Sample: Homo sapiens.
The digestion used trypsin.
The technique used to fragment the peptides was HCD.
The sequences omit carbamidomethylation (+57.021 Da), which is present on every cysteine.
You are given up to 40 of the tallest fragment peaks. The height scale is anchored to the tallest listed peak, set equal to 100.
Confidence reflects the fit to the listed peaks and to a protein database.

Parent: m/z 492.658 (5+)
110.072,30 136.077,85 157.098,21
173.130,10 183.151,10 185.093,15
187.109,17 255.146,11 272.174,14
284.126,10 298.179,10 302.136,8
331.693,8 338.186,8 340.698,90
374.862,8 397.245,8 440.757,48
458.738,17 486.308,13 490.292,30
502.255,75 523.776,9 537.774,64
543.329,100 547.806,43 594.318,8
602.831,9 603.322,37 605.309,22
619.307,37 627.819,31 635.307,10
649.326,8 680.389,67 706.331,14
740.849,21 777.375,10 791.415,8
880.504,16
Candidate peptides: {"SPLAEHRPDAYQDVSIHGTLPR": "secure"}
PTMs: none
Formula: C107H167N33O34
Calculated monoisotopic mass: 2458.2353 Da
Bond coverage: 13 of 21
Taxon: Homo sapiens
Order taken from the database: S1-P2, A4-R7, P8-D9, S15-I16, T19-L20, P21-R22
Explained peaks:
110.072,30(H immonium) 136.077,85(Y immonium) 157.098,21(a2)
173.130,10(?) 183.151,10(?) 185.093,15(b2)
187.109,17(internal-VS) 255.146,11(y2-NH3) 272.174,14(y2)
284.126,10(internal-PDA) 298.179,10(b3) 302.136,8(internal-DVS)
331.693,8(y6-H2O++) 338.186,8(internal-SIH) 340.698,90(y6++)
374.862,8(?) 397.245,8(?) 440.757,48(y8++)
458.738,17(?) 486.308,13(y4) 490.292,30(y9++)
502.255,75(b9++) 523.776,9(?) 537.774,64(b10++)
543.329,100(y5) 547.806,43(y10++) 594.318,8(?)
602.831,9(y11-H2O++) 603.322,37(y11-NH3++) 605.309,22(?)
619.307,37(b11++) 627.819,31(?) 635.307,10(?)
649.326,8(?) 680.389,67(y6) 706.331,14(?)
740.849,21(b13++) 777.375,10(?) 791.415,8(b7)
880.504,16(y8)